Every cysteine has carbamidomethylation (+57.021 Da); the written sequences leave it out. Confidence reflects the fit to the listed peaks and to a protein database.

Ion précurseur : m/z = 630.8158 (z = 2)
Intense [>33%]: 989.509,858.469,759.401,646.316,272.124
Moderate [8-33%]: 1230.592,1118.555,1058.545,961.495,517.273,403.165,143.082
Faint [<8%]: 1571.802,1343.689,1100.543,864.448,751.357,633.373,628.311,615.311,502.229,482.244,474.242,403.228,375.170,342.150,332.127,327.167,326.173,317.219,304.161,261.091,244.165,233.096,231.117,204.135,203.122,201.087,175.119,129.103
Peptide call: AAEMVLENVER (99%)
PTMs: none
Chemical formula: C52H89N15O19S
Precursor error: -0.7 ppm
Bond coverage: 9 of 10
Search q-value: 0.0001
Peak labels: 175.119 -> y1, 304.161 -> y2, 403.228 -> y3, 517.273 -> y4, 646.316 -> y5, 759.401 -> y6, 858.469 -> y7, 989.509 -> y8, 1118.555 -> y9, 143.082 -> b2, 272.124 -> b3, 403.165 -> b4, 502.229 -> b5, 628.311 -> y5-H2O, 1100.543 -> y9-H2O, 375.170 -> a4, 474.242 -> a5, 201.087 -> internal AE, 203.122 -> internal MV-CO, 231.117 -> internal MV, 233.096 -> internal EM-CO, 261.091 -> internal EM, 332.127 -> internal AEM

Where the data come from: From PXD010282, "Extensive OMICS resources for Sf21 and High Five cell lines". Species in the dataset: Spodoptera frugiperda and Trichoplusia ni. The sample: strain: High Five; material: cells; extract: tryptic peptides, high pH reversed-phase prefractionated; method: MaxQuant Andromeda peak list, HCD FTMS. Digestion protease: trypsin. Fragments with a clear isotope pattern were recalculated as singly charged ions.